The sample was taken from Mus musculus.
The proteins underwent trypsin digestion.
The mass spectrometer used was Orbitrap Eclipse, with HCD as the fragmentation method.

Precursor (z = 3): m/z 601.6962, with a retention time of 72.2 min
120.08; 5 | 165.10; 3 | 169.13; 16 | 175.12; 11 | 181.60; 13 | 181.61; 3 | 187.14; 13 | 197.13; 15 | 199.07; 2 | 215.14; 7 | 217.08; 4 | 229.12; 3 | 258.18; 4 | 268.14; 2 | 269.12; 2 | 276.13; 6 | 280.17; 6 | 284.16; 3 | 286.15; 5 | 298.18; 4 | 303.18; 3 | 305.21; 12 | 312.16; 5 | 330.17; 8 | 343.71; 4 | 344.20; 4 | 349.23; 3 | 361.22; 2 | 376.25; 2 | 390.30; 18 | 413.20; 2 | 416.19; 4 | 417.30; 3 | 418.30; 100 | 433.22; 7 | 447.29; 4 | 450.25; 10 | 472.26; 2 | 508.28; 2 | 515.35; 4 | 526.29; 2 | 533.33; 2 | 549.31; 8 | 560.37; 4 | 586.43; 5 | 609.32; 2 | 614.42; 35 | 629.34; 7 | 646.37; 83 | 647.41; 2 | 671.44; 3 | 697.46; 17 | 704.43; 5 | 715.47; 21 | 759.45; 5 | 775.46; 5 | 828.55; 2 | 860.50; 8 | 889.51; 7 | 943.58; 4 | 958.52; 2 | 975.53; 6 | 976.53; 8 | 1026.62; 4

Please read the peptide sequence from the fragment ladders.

For precursor m/z 601.6962 and charge 3+: neutral mass 1802.067 Da.

Starting from water plus a proton (19.018), the y series reads from the C-terminus:
y1 175.12: +156.10 = R
y2 303.18: +128.06 = Q
y3 450.25: +147.07 = F
y4 549.31: +99.06 = V
y5 646.37: +97.06 = P
y6 759.45: +113.08 = L/I
y7 860.50: +101.05 = T
y8 975.53: +115.03 = D
What is left from the last y ion to MH+: 827.54 = an unresolved gap

b series from the N-terminal end, starting value H+ (1.007):
b1 418.30: +417.29 = L/I with the terminal +304.21
b2 515.35: +97.05 = P
b3 614.42: +99.07 = V
b4 715.47: +101.05 = T
b5 828.55: +113.08 = L/I
b6 943.58: +115.03 = D

The peptide [TMTpro]-IPVTLDTIPVFQR is the match, with a theoretical mass of 1802.063 Da. Telling L from I takes more than these masses.

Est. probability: 99%
Fragment annotation: {"imm. F": 120.08, "int PV-28": 169.13, "y1": 175.12, "int TL-28": 187.14, "int PV": 197.13, "int DT-18": 199.07, "int TL": 215.14, "int DT": 217.08, "int LD": 229.12, "int FQ": 276.13, "int PVT-18": 280.17, "y2-17": 286.15, "int PVT": 298.18, "y2": 303.18, "cleaved tag": 305.21, "int TLD-18": 312.16, "int TLD": 330.17, "int PVF": 344.20, "a1": 390.30, "b1": 418.30, "y3-17": 433.22, "y3": 450.25, "int PVFQ": 472.26, "b2": 515.35, "int PVTLD": 526.29, "y4": 549.31, "a3": 586.43, "b3": 614.42, "y5-17": 629.34, "y5": 646.37, "b4-18": 697.46, "b4": 715.47, "y6": 759.45, "b5": 828.55, "y7": 860.50, "b6": 943.58, "y8": 975.53, "b7-18": 1026.62}